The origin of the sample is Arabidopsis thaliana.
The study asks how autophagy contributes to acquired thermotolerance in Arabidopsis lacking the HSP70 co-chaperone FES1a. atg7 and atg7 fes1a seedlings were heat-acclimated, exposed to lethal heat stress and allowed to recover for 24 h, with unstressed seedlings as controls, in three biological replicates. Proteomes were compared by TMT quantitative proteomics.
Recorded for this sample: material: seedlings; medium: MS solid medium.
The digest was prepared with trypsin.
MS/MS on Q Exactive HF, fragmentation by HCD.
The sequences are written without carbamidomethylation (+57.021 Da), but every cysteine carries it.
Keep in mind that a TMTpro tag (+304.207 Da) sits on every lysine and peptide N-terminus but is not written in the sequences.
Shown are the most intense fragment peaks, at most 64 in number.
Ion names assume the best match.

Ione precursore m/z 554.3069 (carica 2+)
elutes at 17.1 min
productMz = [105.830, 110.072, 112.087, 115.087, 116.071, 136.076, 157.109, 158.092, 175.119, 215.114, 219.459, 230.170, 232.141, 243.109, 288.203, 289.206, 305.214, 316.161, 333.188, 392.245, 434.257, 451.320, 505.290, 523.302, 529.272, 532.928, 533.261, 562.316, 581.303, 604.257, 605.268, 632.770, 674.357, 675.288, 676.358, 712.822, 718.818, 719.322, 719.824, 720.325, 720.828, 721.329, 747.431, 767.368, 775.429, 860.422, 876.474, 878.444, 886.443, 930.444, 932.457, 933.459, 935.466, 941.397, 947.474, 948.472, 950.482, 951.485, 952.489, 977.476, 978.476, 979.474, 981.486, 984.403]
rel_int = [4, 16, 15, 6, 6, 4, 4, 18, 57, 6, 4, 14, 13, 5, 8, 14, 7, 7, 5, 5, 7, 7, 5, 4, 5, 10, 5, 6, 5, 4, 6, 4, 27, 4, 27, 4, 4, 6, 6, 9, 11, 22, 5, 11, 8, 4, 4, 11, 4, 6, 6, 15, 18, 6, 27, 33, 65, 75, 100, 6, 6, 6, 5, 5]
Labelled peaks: 175.119 [y1 +R] | 232.141 [y2 +G] | 333.188 [y3 +T] | 674.357 [y7] | 434.257 [b1 +E] | 505.290 [b2 +A] | 562.316 [b3 +G] | 676.358 [b4 +N] | 775.429 [b5 +V] | 876.474 [b6 +T] | 157.109 [y1-H2O] | 158.092 [y1-NH3] | 215.114 [y2-NH3] | 316.161 [y3-NH3] | 529.272 [y5-NH3] | 747.431 [a5] | 243.109 [int(AGN)] | 112.087 [imm R-NH3] | 305.214 [intact tag]
Proposed sequence: EAGNVTGR (99%)
Molecular formula: C39[13C]7H79N13[15N]2O16
Precursor error: -1.1 ppm
Matched intensity: 28%
Bonds covered: 7 of 7
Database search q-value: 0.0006
Observed mass: 1106.599 Da
Order not shown by the fragments: none